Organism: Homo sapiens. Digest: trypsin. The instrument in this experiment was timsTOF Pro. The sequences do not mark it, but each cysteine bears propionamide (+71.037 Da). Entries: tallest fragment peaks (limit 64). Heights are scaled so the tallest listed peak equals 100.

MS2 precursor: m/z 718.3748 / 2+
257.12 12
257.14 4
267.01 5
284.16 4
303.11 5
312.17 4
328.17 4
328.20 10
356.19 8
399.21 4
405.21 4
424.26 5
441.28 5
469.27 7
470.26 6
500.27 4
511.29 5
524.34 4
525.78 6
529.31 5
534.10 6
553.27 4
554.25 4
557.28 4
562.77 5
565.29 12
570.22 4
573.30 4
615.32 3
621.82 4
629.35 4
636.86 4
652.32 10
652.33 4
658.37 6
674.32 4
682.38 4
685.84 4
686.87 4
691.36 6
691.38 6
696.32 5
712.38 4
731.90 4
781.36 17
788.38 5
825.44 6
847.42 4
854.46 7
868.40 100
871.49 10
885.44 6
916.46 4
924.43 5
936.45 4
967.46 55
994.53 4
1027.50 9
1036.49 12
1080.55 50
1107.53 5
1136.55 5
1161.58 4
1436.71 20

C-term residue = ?
That is lysine (K).

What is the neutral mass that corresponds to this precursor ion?
That works out to 1434.735 Da: (m/z − 1.00728) × 2.

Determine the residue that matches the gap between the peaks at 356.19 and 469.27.
Gap: 113.08 | Match: leucine or isoleucine (L/I) | Residue mass: 113.08

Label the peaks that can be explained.
565.29: y_4
652.32: y_5
781.36: y_6
868.40: y_7
967.46: y_8
1080.55: y_9
257.12: b_3
356.19: b_4
469.27: b_5
328.20: a_4
441.28: a_5

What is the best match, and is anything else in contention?
AANVLVSESLMCK, 99%

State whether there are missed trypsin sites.
The peptide contains none.

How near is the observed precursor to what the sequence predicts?
The mass error is +9.7 ppm, as the calculated m/z is 718.3678.

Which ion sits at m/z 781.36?
m/z 781.36 is y_6: the last 6 residues (ESLMCK), charge 1+.

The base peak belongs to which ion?
That peak, m/z 868.40, is y_7: the last 7 residues (SESLMCK), charge 1+.